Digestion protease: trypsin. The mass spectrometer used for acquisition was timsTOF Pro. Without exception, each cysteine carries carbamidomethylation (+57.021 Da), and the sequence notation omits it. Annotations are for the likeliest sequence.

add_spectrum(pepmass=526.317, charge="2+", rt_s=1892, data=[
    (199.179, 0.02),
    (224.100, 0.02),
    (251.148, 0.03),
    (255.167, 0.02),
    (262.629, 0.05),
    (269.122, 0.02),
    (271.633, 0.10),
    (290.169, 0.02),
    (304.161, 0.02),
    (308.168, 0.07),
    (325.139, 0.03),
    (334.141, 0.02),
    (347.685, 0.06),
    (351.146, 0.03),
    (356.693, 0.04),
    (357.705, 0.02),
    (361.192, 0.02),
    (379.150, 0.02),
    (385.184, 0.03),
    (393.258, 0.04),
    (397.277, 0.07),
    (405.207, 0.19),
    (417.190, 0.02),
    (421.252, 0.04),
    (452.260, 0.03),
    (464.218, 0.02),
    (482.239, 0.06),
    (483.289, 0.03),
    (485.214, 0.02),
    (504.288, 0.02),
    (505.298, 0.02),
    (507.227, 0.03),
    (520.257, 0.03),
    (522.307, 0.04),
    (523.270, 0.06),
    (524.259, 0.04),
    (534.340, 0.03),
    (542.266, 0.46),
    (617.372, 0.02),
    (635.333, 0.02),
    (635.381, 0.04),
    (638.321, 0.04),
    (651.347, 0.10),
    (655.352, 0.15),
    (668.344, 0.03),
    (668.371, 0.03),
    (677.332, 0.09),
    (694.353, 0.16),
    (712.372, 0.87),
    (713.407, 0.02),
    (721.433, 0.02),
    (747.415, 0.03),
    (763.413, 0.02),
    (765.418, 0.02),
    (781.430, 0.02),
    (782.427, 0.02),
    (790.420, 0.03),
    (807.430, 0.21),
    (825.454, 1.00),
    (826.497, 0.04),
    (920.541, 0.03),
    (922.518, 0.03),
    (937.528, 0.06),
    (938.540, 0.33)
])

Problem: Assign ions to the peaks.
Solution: 304.161 y2 +ER | 405.207 y3 +T | 542.266 y4 +H | 271.633 y4++ | 655.352 y5 +I | 712.372 y6 +G | 356.693 y6++ | 825.454 y7 +L | 938.540 y8 +L | 397.277 b4 | 524.259 y4-H2O | 262.629 y4-H2O++ | 638.321 y5-NH3 | 694.353 y6-H2O | 347.685 y6-H2O++ | 920.541 y8-H2O | 199.179 a2 | 251.148 internal IH | 308.168 internal GIH | 421.252 internal LGIH

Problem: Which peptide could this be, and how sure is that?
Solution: ILLGIHTER, 0.99